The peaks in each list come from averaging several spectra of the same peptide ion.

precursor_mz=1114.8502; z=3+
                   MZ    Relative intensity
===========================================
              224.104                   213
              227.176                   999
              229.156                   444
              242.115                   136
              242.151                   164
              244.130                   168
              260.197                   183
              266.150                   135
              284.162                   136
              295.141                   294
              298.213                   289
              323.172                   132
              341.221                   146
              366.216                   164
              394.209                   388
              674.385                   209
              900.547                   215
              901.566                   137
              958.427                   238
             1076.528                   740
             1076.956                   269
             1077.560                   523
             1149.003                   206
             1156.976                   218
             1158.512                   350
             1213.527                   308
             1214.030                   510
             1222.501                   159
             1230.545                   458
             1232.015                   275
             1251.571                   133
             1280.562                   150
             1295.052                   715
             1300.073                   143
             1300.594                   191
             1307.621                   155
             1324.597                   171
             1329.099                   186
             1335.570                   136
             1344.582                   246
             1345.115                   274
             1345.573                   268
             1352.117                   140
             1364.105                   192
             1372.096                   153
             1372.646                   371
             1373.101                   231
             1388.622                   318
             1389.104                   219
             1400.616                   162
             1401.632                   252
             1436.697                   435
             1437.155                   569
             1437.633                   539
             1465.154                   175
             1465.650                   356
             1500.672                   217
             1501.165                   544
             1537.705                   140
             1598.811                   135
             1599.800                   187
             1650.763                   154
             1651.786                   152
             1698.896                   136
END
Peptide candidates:
1) LIAGPSVYIC[Carbamidomethyl]DEC[Carbamidomethyl]VDLC[Glutathione]NDIIREEIK (90%)
Elemental formula: C140H228N36O50S4; Species: Escherichia coli; Order not shown by the fragments: G4-L16, C17-D19, R22-E24, I25-K26
Identified fragments: 260.197 [y2]; 674.385 [y5]; 900.547 [y7]; 1537.705 [y10]; 227.176 [b2]; 298.213 [b3]; 1344.582 [y19-NH3(2+)]; 1437.633 [y21-NH3(2+)]; 224.104 [int. GPS-H2O]; 242.115 [int. GPS]; 242.151 [int. IAG]; 266.150 [int. PSV-H2O]; 284.162 [int. PSV]; 901.566 [y7+i]

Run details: Material from Escherichia coli was analysed. Fragmentation type: HCD.